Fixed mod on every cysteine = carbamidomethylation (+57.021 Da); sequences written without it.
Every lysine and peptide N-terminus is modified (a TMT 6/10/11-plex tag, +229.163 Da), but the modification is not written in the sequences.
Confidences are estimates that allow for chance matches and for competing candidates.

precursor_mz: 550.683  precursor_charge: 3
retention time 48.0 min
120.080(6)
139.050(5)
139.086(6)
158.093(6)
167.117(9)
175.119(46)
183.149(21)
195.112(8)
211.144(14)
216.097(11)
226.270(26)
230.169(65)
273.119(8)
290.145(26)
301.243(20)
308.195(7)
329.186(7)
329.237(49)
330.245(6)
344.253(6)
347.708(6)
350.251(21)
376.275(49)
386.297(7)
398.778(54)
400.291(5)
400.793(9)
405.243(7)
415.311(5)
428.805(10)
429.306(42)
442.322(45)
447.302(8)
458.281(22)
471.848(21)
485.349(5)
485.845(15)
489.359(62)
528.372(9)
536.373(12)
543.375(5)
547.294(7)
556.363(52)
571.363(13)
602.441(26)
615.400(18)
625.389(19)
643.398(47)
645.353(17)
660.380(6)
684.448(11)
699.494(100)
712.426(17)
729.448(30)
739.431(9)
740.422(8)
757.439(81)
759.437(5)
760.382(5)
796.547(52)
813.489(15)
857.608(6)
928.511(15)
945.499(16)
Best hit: VLNSNPPPIIK
Confidence: secure
Modified residues: only the fixed ones
Chemical formula: C71[13C]8H134N16[15N]2O19
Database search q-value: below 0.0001
Protein match: Nucleoporin NDC1 (NDC1, Q9BTX1)
Measured neutral mass: 1649.027 Da
Residues whose order the peaks leave open: none
Fragment ions: 376.28 y1 | 489.36 y2 | 602.44 y3 | 699.49 y4 | 350.25 y4(2+) | 796.55 y5 | 398.78 y5(2+) | 447.30 y6(2+) | 329.24 b1 | 442.32 b2 | 556.36 b3 | 643.40 b4 | 757.44 b5 | 625.39 b4-H2O | 739.43 b5-H2O | 301.24 a1 | 528.37 a3 | 615.40 a4 | 729.45 a5 | 167.12 int PP-CO | 183.15 int PI-CO | 195.11 int PP | 211.14 int PI | 308.20 int PPI | 230.17 whole tag

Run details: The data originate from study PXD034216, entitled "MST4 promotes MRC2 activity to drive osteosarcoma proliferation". Sample source (organism): Homo sapiens. Protein cleavage by trypsin. MS instrument: Orbitrap Fusion | fragmentation: HCD.